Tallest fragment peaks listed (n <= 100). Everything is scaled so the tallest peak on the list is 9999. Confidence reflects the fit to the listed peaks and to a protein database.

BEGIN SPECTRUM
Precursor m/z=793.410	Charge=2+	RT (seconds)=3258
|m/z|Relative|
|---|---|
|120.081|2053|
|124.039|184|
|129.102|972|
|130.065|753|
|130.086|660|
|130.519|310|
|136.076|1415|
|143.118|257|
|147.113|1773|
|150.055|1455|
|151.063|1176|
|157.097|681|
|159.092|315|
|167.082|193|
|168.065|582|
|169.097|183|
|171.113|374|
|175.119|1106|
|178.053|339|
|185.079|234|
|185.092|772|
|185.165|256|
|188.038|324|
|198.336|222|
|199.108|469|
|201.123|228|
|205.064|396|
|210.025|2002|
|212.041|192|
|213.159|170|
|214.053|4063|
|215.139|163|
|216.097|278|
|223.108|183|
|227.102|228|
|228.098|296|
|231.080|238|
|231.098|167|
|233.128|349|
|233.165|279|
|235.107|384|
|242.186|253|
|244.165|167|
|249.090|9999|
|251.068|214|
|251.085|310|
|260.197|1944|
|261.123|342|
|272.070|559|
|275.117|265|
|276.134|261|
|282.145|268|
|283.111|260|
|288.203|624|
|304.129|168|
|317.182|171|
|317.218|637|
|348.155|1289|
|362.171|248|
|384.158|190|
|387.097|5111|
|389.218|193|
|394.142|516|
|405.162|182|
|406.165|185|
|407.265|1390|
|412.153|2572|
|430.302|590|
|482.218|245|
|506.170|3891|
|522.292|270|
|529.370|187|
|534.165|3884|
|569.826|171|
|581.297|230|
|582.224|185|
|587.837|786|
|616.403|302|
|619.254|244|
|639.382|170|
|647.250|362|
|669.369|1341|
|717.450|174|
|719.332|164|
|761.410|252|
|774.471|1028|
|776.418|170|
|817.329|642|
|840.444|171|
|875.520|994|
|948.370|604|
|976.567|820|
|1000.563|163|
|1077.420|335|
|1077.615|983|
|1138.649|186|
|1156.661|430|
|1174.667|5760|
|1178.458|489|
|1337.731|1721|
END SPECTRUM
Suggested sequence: TM[Oxidation]YPTTTGTSVLGLK (confidence 0.99)
Mods: oxidation on M2; Elemental formula: C69H116N16O24S; Intensity explained: 50%; Bonds covered: 13 of 14; Order not fixed by the main ion series: T1-M2
Fragment assignments:
| m/z | ion |
|---|---|
| 249.090 | b2 |
| 1174.667 | y12 |
| 412.153 | b3 |
| 260.197 | y2 |
| 147.113 | y1 |
| 1337.731 | y13 |
| 136.076 | imm(Y) |
| 669.369 | y13++ |
| 348.155 | b3-CH4SO |
| 774.471 | y8 |
| 875.520 | y9 |
| 1077.615 | y11 |
| 129.102 | y1-H2O |
| 976.567 | y10 |
| 587.837 | y12++ |
| 185.092 | b2-CH4SO |
| 130.086 | y1-NH3 |
| 317.218 | y3 |
| 430.302 | y4 |
| 394.142 | b3-H2O |
| 199.108 | int. PT |
| 1156.661 | y12-H2O |
| 171.113 | int. LG |
| 233.128 | int. YP-CO |
| 261.123 | int. YP |
| 616.403 | y6 |
| 143.118 | int. LG-CO |
| 185.165 | int. VL-CO |
| 242.186 | y2-H2O |
| 761.410 | p-CH4SO++ |
| 362.171 | int. YPT |
| 231.080 | b2-H2O |
| 384.158 | a3 |
| 529.370 | y5 |
| 717.450 | y7 |
| 213.159 | int. VL |

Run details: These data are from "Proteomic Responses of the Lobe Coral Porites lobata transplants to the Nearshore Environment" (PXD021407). Sample species: Porites lobata. enzyme=trypsin. MS2 spectra: HCD, acquired on Q Exactive.